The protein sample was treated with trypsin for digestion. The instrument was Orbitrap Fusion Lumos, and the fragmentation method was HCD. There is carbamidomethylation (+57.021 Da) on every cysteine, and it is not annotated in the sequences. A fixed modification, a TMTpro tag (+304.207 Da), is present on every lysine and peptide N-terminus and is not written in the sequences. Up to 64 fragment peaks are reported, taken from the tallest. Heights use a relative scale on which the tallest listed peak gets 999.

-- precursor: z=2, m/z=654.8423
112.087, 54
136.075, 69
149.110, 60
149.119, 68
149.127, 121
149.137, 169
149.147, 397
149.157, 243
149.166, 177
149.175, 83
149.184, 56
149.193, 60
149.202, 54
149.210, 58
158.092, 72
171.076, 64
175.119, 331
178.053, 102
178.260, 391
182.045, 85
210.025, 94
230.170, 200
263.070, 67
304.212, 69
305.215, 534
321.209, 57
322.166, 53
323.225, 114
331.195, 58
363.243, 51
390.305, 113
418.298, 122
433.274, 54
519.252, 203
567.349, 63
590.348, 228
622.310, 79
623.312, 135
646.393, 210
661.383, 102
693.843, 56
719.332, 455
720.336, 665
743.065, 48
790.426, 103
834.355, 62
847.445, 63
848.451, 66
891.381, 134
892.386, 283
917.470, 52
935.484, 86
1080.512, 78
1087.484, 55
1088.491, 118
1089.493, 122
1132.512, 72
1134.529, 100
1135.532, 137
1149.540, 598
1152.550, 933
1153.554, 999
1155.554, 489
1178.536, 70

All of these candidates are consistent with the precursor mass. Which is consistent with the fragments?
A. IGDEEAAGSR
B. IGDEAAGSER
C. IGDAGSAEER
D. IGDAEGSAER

D; IGDAEGSAER.

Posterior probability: 99%
Peak labels:
mz,ion
112.087,imm R-NH3
158.092,y1-NH3
175.119,y1
305.215,cleaved tag
390.305,a1
418.298,b1
519.252,y5
590.348,b3
661.383,b4
719.332,y7
790.426,b5
834.355,y8
847.445,b6
848.451,b6 isotope
891.381,y9